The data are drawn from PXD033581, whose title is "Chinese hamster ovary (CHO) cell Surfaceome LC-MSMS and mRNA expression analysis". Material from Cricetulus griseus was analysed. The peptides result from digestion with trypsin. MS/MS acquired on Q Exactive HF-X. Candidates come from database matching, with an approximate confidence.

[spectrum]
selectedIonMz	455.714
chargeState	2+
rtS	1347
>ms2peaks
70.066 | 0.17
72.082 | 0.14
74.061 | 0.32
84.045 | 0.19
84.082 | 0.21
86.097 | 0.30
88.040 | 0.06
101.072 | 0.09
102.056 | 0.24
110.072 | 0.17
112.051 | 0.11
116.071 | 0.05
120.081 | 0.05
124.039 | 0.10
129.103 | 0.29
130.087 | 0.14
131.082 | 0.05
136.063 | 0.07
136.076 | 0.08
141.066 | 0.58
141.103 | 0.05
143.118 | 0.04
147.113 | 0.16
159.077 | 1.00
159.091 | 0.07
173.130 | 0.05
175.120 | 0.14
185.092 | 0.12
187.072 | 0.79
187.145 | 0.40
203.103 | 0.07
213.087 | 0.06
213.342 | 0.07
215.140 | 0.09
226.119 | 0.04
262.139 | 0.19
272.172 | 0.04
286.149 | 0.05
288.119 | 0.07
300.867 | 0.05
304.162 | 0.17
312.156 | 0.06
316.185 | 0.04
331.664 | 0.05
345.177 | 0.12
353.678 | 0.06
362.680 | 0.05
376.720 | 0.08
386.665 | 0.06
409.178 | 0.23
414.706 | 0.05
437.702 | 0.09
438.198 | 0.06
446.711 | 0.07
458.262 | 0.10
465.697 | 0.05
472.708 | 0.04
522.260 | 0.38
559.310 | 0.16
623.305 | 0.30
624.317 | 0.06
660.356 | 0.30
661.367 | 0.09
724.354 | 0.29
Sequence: GETTLM(+15.99)N(+0.98)K
ID confidence: high, 99%
Modified residues: oxidation on M6 and deamidation on N7; Elemental formula: C36H63N9O16S; Matched intensity: 68%; From protein: Vascular cell adhesion protein 1 (Vcam1, A0A9J7J6F1); Protein's organism: Cricetulus griseus; Stretches of unproven order: G1-E2
What each peak is: a2 = 159.077; b2 = 187.072; internal-TL-28 = 187.145; y4 = 522.260; Imm-T = 74.061; y5 = 623.305; Imm-L/I = 86.097; y6-64 = 660.356; y1-18 = 129.103; y6 = 724.354; Imm-E = 102.056; y3 = 409.178; Imm-K-17 = 84.082; Imm-E-18 = 84.045; y2 = 262.139; y1 = 147.113; y5-64 = 559.310; y1-17 = 130.087; internal-TT-18 = 185.092; y3-64 = 345.177; y4-64 = 458.262; internal-TL = 215.140; b3 = 288.119; prec-18^2 = 446.711; internal-TT = 203.103; y5^2 = 312.156; y6-18^2 = 353.678; y6^2 = 362.680; internal-TTL = 316.185